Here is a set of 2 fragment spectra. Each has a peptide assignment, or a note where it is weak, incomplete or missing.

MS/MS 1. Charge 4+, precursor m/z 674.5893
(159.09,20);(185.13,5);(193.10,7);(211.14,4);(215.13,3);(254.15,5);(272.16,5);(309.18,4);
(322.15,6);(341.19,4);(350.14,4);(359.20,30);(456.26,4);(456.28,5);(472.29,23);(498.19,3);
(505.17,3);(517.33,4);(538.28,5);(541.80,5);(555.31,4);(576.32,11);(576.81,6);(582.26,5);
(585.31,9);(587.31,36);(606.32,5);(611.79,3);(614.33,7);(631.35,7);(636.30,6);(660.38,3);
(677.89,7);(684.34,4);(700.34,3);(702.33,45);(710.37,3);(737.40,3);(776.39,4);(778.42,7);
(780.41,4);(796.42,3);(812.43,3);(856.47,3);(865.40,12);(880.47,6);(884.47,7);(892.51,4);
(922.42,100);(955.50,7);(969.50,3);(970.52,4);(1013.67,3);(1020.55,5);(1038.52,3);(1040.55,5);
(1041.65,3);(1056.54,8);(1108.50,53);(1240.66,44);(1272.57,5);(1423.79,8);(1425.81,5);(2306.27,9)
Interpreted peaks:
| m/z | ion |
|---|---|
| 922.42 | y8 |
| 1108.50 | y9 |
| 702.33 | y6 |
| 1240.66 | b13 |
| 587.31 | y5 |
| 359.20 | y3 |
| 472.29 | y4 |
| 159.09 | imm. W |
| 865.40 | y7 |
| 576.32 | b12-H2O++ |
| 585.31 | b12++ |
| 1056.54 | b11 |
| 955.50 | b10 |
| 884.47 | b9 |
| 636.30 | y10++ |
| 254.15 | b3-H2O |
| 456.28 | b5 |
| 272.16 | b3 |
| 211.14 | internal LP |
| 341.19 | y3-H2O |
| 1038.52 | b11-H2O |
| 737.40 | b8 |
Likeliest peptide: ASLLASHGFATLALAYWGYDDLPSR
How sure: 99%
Competing matches: none
Mods: none
Chemical formula: C125H183N31O36
Source protein: Bile acid-CoA:amino acid N-acyltransferase (Baat, Q63276)

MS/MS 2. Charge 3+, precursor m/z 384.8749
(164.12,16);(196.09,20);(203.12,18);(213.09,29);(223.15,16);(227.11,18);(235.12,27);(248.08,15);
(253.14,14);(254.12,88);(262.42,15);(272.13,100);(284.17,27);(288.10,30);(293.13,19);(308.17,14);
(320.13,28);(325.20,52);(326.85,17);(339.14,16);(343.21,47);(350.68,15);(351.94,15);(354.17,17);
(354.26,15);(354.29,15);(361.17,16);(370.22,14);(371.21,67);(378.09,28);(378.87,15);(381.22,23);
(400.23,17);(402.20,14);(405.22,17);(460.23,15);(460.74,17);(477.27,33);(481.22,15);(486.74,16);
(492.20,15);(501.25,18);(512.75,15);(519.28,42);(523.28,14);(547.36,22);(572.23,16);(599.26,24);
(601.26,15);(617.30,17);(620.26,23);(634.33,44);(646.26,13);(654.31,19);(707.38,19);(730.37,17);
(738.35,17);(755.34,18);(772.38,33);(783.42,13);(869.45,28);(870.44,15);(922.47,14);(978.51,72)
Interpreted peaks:
| m/z | ion |
|---|---|
| 272.13 | b2 |
| 254.12 | b2-H2O |
| 978.51 | y8-H2O |
| 371.21 | b3 |
| 343.21 | a3 |
| 772.38 | b6 |
| 869.45 | b7 |
| 284.17 | y2 |
| 599.26 | b5-NH3 |
| 381.22 | y3 |
| 378.87 | p-H2O+++ |
Likeliest peptide: RDVMNRPHK
How sure: 60%
Competing matches: anything else [40%]

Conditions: The analysed material came from Rattus norvegicus. The study asks how donor age affects liver graft quality during normothermic ex vivo machine perfusion. Livers from 3- and 12-month-old rats were either perfused for 6 hours at 37 °C or kept in static cold storage as reference (6 per group). Liver tissue and bile after perfusion were analysed by label-free proteomics. The protease used was trypsin. The experiment used impact II as its mass spectrometer.